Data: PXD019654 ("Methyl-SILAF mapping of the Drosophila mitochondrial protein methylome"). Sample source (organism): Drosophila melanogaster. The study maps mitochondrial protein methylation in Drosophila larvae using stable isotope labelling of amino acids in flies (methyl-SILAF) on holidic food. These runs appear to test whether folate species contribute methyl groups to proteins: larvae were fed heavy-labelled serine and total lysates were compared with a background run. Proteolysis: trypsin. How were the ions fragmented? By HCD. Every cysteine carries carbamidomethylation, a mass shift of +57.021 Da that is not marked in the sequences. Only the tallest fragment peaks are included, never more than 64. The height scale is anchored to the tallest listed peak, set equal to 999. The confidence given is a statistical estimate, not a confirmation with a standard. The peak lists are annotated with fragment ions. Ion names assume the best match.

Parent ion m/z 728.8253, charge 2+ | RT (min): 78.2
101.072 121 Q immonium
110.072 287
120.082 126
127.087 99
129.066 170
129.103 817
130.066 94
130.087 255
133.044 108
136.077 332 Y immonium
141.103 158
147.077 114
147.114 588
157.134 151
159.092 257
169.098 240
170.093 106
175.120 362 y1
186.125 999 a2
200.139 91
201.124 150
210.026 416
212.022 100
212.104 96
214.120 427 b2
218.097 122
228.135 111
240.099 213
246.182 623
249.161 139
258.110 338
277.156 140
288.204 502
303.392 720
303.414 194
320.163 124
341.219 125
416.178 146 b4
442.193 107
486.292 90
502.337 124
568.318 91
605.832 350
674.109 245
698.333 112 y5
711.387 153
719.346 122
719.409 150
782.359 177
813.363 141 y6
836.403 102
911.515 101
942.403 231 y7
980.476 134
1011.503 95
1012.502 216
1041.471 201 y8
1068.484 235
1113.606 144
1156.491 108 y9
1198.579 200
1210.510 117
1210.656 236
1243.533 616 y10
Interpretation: NVSDVEDQYMTR (99%)
Calculated monoisotopic mass: 1455.6300 Da
Explained intensity: 26%
From protein: Very long-chain-fatty-acid--CoA ligase bubblegum (bgm, Q9V3S9)
Peptide ends: one end was not made by the enzyme
Residues the ladder does not order: N1-V2, Q8-T11